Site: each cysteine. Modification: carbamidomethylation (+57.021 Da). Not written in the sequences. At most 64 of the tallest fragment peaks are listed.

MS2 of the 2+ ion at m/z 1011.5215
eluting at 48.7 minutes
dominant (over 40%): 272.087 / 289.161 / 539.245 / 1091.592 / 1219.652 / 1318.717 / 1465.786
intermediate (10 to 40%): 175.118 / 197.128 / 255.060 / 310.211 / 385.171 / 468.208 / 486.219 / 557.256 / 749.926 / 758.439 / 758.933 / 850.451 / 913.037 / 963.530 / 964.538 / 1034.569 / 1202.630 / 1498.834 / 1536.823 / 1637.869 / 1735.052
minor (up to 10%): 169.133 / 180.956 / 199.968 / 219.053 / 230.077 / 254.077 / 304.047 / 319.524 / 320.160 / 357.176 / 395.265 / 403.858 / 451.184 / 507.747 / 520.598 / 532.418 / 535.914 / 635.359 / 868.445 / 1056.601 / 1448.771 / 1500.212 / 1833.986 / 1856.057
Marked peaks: y1 175.12 | y5 635.36 | y7 850.45 | y8 963.53 | y9 1034.57 | y10 1091.59 | y11 1219.65 | y12 1318.72 | y13 1465.79 | y14 1536.82 | y15 1637.87 | b2 272.09 | b3 385.17 | b4 486.22 | b5 557.26 | y11-NH3 1202.63 | y13-NH3 1448.77 | b2-H2O 254.08 | b2-NH3 255.06 | b4-H2O 468.21 | b5-H2O 539.25 | a3 357.18 | internal TAF 320.16 | y8 isotope 964.54
Peptide: (ac)-DNLTAFVQGAISQQGFKR
Chance of being right: 80%
Observed mass: 2021.028 Da

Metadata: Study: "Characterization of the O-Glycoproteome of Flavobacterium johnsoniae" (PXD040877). The sample under study is from Flavobacterium johnsoniae UW101. Sample details: strain: UW101; extract: SDS-PAGE gel bands, trypsin digest. Enzyme: trypsin. Mass spectrometer used: Orbitrap Fusion Lumos.